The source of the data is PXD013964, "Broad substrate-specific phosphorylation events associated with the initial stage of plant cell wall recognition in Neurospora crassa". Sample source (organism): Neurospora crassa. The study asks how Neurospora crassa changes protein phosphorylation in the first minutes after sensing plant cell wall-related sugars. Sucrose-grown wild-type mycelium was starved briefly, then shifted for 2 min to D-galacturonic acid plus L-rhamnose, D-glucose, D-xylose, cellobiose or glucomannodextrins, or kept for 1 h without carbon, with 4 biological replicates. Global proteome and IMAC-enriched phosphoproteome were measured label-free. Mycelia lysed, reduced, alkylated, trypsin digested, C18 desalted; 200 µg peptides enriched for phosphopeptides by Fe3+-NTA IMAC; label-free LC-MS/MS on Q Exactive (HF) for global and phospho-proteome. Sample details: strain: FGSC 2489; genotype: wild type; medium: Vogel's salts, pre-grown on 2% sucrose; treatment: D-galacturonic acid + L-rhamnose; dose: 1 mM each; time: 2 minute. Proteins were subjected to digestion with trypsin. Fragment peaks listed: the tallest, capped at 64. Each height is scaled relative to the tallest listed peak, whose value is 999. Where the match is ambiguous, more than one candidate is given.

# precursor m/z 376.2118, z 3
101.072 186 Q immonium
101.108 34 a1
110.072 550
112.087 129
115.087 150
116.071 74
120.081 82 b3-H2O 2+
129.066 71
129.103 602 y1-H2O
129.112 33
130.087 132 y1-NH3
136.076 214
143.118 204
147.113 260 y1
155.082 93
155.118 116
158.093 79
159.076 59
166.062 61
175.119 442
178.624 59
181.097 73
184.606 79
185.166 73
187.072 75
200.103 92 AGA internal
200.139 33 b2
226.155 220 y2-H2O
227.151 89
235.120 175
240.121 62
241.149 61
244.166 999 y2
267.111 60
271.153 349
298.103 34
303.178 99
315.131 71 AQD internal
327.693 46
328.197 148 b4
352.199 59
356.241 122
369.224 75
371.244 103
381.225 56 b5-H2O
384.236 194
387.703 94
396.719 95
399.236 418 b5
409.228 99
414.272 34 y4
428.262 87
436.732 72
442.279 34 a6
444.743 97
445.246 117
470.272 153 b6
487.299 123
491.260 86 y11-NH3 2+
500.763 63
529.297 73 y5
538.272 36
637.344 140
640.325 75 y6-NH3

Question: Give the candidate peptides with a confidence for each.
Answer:
  KAGAAAQDAVPK - 99%

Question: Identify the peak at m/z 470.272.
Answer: m/z 470.272 is identified as b6, representing the first 6 residues (KAGAAA), charge 1+.

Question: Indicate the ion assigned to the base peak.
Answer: The signal at m/z 244.166 is annotated y2: the last 2 residues (PK), charge 1+.

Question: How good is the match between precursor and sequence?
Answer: The calculated m/z comes out at 376.2120, for an error of -0.6 ppm.

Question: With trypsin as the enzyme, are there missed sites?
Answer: Cleavage was missed after K1, for a total of 1.